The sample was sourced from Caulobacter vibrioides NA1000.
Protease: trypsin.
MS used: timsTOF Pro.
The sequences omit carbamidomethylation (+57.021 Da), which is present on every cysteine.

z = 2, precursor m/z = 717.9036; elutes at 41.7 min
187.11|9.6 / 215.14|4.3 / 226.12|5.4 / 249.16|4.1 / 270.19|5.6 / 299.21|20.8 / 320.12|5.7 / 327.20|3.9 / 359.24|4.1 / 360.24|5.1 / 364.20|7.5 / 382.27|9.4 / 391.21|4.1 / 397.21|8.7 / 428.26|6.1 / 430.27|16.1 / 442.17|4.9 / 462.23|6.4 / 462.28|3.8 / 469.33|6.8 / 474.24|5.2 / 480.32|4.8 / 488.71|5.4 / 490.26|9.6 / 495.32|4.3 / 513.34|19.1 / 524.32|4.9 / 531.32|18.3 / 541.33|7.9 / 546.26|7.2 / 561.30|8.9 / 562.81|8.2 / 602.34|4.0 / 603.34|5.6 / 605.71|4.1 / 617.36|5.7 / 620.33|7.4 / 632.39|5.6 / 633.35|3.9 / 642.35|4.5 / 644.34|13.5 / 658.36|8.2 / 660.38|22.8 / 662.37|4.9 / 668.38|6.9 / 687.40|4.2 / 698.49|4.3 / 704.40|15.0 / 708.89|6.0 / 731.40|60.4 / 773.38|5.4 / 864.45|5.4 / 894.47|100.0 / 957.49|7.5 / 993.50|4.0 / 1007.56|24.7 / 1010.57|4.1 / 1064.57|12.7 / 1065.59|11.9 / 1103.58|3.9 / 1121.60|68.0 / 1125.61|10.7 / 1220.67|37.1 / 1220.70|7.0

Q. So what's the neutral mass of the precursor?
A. The calculation (m/z − 1.00728) × 2 returns 1433.793 Da.

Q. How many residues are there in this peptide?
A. Its length is 14 residues.

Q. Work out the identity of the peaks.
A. 894.47 (y_8), 1121.60 (y_11), 731.40 (y_7), 1220.67 (y_12), 1007.56 (y_9), 660.38 (y_6), 513.34 (a_6), 531.32 (y_5), 430.27 (y_4), 704.40 (b_7), 1064.57 (y_10), 561.30 (y_11^2+), 658.36 (y_13-H2O^2+), 541.33 (b_6), 428.26 (b_5), 708.89 (precursor-H2O^2+), 642.35 (y_6-H2O), 215.14 (b_2), 359.24 (y_3), 1103.58 (y_11-H2O)

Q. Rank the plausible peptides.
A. {"TLVGGLYAETALAR": "almost certain"}